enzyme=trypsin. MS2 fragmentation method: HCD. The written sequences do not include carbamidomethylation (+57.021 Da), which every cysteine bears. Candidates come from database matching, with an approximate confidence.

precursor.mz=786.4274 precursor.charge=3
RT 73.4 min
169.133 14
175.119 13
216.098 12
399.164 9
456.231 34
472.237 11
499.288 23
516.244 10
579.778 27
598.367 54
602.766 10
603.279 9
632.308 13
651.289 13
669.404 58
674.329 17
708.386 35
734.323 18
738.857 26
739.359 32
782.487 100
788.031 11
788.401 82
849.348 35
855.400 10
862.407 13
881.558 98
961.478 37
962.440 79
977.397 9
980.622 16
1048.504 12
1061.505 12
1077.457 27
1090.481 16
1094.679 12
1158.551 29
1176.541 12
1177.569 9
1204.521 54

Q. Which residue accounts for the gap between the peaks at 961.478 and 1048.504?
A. That is a gap of 87.026, so it matches serine (S) (residue mass 87.032).

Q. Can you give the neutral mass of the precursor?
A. The value is 2356.260 Da, the product of (m/z − 1.00728) and 3.

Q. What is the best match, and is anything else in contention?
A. REGM(+15.99)LASTVSQSNVVIAPAAIAR
Confidence: confident, 99%

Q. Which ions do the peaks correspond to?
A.
782.49  y(8)
881.56  y(9)
788.40  b(15)^2
669.40  y(7)
598.37  y(6)
961.48  b(9)
739.36  b(14)^2+i
1158.55  b(11)-18
579.78  b(11)-18^2
738.86  b(14)^2
674.33  b(6)
980.62  y(10)
862.41  b(8)
175.12  y(1)
632.31  b(12)^2
1048.50  b(10)
216.10  internal SQ
1094.68  y(11)
472.24  b(9)-18^2
516.24  b(10)-17^2

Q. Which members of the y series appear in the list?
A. y1, y6, y7, y8, y9, y10 and y11.

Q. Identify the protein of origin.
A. MLX-interacting protein (MLXIP, Q9HAP2), residues 596 to 618.